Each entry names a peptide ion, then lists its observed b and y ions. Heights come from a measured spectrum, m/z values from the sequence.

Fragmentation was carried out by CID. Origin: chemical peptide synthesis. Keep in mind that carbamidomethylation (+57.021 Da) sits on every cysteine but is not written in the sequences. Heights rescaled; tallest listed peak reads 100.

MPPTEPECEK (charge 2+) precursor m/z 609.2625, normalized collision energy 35
229.101: 9 (b2),
326.153: 3 (b3),
427.201: 2 (b4),
436.186: 3 (y3),
495.216: 67 (y8++),
543.742: 100 (y9++),
556.244: 14 (b5),
662.281: 23 (y5),
782.339: 1 (b7),
791.324: 7 (y6),
892.372: 6 (y7),
989.424: 97 (y8),
1071.412: 3 (b9),
1086.477: 9 (y9)

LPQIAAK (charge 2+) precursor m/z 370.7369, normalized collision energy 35
147.113: 2 (y1),
211.144: 8 (b2),
218.150: 2 (y2),
265.668: 3 (y5++),
289.187: 3 (y3),
314.195: 100 (y6++),
339.203: 2 (b3),
402.271: 4 (y4),
452.287: 1 (b4),
523.324: 2 (b5),
530.330: 21 (y5),
594.361: 3 (b6),
627.382: 32 (y6)

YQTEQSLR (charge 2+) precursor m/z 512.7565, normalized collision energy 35
175.119: 2 (y1),
288.203: 2 (y2),
292.129: 27 (b2),
367.196: 1 (y6++),
375.235: 4 (y3),
393.177: 3 (b3),
431.225: 2 (y7++),
503.294: 100 (y4),
522.219: 1 (b4),
632.336: 10 (y5),
650.278: 1 (b5),
733.384: 68 (y6),
737.310: 1 (b6),
850.394: 2 (b7),
861.442: 1 (y7)

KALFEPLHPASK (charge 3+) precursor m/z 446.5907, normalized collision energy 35
147.113: 2 (y1),
200.139: 3 (b2),
201.621: 3 (y4++),
234.145: 5 (y2),
270.150: 13 (y5++),
295.171: 2 (b5++),
305.182: 2 (y3),
313.223: 3 (b3),
343.697: 5 (b6++),
375.219: 48 (y7++),
402.235: 72 (y4),
439.740: 12 (y8++),
460.292: 20 (b4),
468.769: 28 (b8++),
513.274: 18 (y9++),
539.294: 20 (y5),
552.814: 7 (b10++),
569.816: 45 (y10++),
589.334: 58 (b5),
596.330: 18 (b11++),
605.335: 100 (y11++),
652.378: 2 (y6),
686.387: 5 (b6),
749.430: 35 (y7),
799.471: 17 (b7),
878.473: 7 (y8),
936.530: 3 (b8),
1025.542: 3 (y9)

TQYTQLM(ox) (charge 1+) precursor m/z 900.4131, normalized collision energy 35
279.137: 4 (y2),
393.177: 10 (b3),
407.196: 7 (y3),
494.225: 3 (b4),
508.244: 18 (y4),
622.283: 30 (b5),
671.307: 34 (y5),
735.367: 100 (b6)

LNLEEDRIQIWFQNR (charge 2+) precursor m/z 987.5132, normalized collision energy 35
289.162: 1 (y2),
341.218: 1 (b3),
417.220: 6 (y3),
470.261: 3 (b4),
496.259: 1 (y7++),
564.289: 20 (y4),
599.304: 1 (b5),
630.852: 100 (y9++),
688.365: 58 (y10++),
714.330: 4 (b6),
750.368: 49 (y5),
752.886: 21 (y11++),
779.407: 1 (b12++),
817.408: 6 (y12++),
843.436: 3 (b13++),
863.452: 25 (y6),
870.432: 24 (b7),
873.950: 18 (y13++),
930.971: 4 (y14++),
991.511: 13 (y7),
1104.595: 37 (y8),
1111.574: 23 (b9),
1224.658: 31 (b10),
1260.696: 3 (y9),
1410.738: 20 (b11),
1557.806: 13 (b12),
1685.865: 6 (b13),
1799.907: 10 (b14)

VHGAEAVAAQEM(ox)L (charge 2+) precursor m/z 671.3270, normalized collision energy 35
237.135: 4 (b2),
279.137: 21 (y2),
294.156: 2 (b3),
365.193: 2 (b4),
368.193: 1 (b8++),
403.711: 2 (b9++),
408.180: 26 (y3),
467.741: 2 (b10++),
494.236: 15 (b5),
532.262: 20 (b11++),
536.238: 40 (y4),
565.273: 30 (b6),
605.780: 97 (b12++),
607.276: 70 (y5),
621.793: 6 (y12++),
664.341: 67 (b7),
678.313: 23 (y6),
735.378: 100 (b8),
777.381: 21 (y7),
806.416: 95 (b9),
848.418: 12 (y8),
934.474: 78 (b10),
977.461: 4 (y9),
1063.517: 45 (b11),
1105.519: 4 (y11)

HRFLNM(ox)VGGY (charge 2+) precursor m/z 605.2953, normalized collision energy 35
182.081: 7 (y1),
239.103: 8 (y2),
294.167: 26 (b2),
296.124: 10 (y3),
334.685: 11 (b5++),
395.193: 14 (y4),
408.203: 98 (b6++),
441.236: 7 (b3),
457.737: 98 (b7++),
486.248: 72 (b8++),
514.758: 100 (b9++),
536.766: 1 (y9++),
542.228: 9 (y5),
554.320: 51 (b4),
656.271: 19 (y6),
668.363: 29 (b5),
769.355: 3 (y7),
815.398: 33 (b6),
914.466: 30 (b7),
916.423: 25 (y8),
971.488: 7 (b8),
1028.509: 6 (b9),
1072.524: 12 (y9)

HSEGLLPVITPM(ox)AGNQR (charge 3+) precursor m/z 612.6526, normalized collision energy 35
303.178: 2 (y2),
367.695: 11 (b7++),
395.187: 56 (y7++),
411.162: 4 (b4),
417.220: 13 (y3),
445.711: 33 (y8++),
474.242: 49 (y4),
502.253: 12 (y9++),
524.246: 100 (b5),
545.279: 7 (y5),
572.822: 2 (b11++),
600.314: 17 (y11++),
637.330: 33 (b6),
646.339: 4 (b12++),
656.856: 1 (y12++),
681.858: 8 (b13++),
692.314: 4 (y6),
710.369: 8 (b14++),
767.390: 4 (b15++),
789.367: 74 (y7),
831.419: 4 (b16++),
833.452: 29 (b8),
890.415: 21 (y8),
946.536: 18 (b9),
1003.499: 6 (y9),
1047.583: 21 (b10)

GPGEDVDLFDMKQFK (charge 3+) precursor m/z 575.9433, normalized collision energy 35
341.146: 8 (b4),
398.705: 2 (y6++),
456.173: 2 (b5),
472.239: 2 (y7++),
528.781: 8 (y8++),
550.335: 2 (y4),
586.294: 3 (y9++),
635.829: 8 (y10++),
670.268: 2 (b7),
681.375: 2 (y5),
693.342: 40 (y11++),
757.863: 13 (y12++),
783.352: 1 (b8),
786.374: 100 (y13++),
796.402: 3 (y6),
943.471: 2 (y7),
1045.447: 1 (b10)

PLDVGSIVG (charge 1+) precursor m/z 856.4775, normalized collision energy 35
288.192: 2 (y3),
326.171: 29 (b3),
375.224: 2 (y4),
425.239: 18 (b4),
432.245: 4 (y5),
482.261: 21 (b5),
531.314: 5 (y6),
569.293: 18 (b6),
646.341: 15 (y7),
682.377: 86 (b7),
781.445: 100 (b8)